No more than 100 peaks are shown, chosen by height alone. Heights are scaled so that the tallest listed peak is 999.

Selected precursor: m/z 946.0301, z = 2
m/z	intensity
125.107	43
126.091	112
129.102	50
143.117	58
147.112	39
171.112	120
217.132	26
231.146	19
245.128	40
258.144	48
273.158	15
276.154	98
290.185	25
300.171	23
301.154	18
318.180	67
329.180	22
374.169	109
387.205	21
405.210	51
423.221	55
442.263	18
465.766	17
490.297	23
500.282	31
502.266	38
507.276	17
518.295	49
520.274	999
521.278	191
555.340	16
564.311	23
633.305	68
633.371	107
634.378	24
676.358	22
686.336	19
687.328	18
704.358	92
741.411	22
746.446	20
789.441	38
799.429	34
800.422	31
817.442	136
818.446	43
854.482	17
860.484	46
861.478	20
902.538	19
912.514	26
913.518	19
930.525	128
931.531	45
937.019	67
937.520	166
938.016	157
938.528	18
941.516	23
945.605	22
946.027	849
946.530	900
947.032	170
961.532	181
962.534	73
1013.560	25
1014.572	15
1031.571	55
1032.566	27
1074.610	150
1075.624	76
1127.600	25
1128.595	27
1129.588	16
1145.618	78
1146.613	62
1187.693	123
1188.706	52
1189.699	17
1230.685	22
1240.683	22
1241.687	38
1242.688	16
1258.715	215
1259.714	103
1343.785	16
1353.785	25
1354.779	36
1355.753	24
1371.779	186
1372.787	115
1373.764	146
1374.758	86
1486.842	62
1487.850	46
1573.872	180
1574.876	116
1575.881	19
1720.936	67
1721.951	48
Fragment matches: 147.112 (y1 +K); 276.154 (y2 +E); 423.221 (y3 +F); 520.274 (y4 +P); 746.446 (y6 +IL); 860.484 (y7 +N); 961.532 (y8 +T); 1074.610 (y9 +I); 1187.693 (y10 +L); 1373.764 (y12 +DA); 1486.842 (y13 +L); 1573.872 (y14 +S); 1720.936 (y15 +F); 171.112 (b1 +[Acetyl]-K); 318.180 (b2 +F); 405.210 (b3 +S); 518.295 (b4 +L); 704.358 (b6 +DA); 817.442 (b7 +L); 930.525 (b8 +I); 465.766 (b8²⁺); 1031.571 (b9 +T); 1145.618 (b10 +N); 1371.779 (b12 +IL); 129.102 (y1-H2O); 258.144 (y2-H2O); 502.266 (y4-H2O); 1355.753 (y12-H2O); 300.171 (b2-H2O); 301.154 (b2-NH3); 387.205 (b3-H2O); 500.282 (b4-H2O); 687.328 (b6-NH3); 799.429 (b7-H2O); 800.422 (b7-NH3); 912.514 (b8-H2O); 1013.560 (b9-H2O); 1127.600 (b10-H2O); 1128.595 (b10-NH3); 564.311 (b10-H2O²⁺); 1240.683 (b11-H2O); 1353.785 (b12-H2O); 143.117 (a1); 290.185 (a2); 490.297 (a4); 676.358 (a6); 789.441 (a7); 1343.785 (a12); 937.019 (precursor-H2O²⁺); 937.520 (precursor-NH3²⁺); 946.027 (precursor²⁺); 217.132 (internal PF-CO); 245.128 (internal PF); 329.180 (internal ITN); 374.169 (internal PFE); 442.263 (internal LITN); 521.278 (y4 13C); 818.446 (b7 13C); 913.518 (b8-H2O 13C); 931.531 (b8 13C); 938.016 (precursor-NH3²⁺ 13C); 946.530 (precursor²⁺ 13C); 947.032 (precursor²⁺ 13C2); 962.534 (y8 13C); 1014.572 (b9-H2O 13C); 1032.566 (b9 13C); 1146.613 (b10 13C); 1188.706 (y10 13C); 1354.779 (b12-H2O 13C); 1372.787 (b12 13C); 1374.758 (y12 13C); 1487.850 (y13 13C); 1574.876 (y14 13C); 1575.881 (y14 13C2); 1721.951 (y15 13C)
Leading candidate: [Acetyl]-KFSLDALITNILPFEK (prob. 99%)
Formula: C90H143N19O25
Theoretical neutral mass: 1890.0503 Da
Source protein: Alcohol dehydrogenase 1C (ADH1C, P00326)
Residues: 340-355
Taxon: Homo sapiens
Neutral mass: 1890.046 Da

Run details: Taxon: Homo sapiens. The peptides result from digestion with trypsin. Fragmentation used: HCD.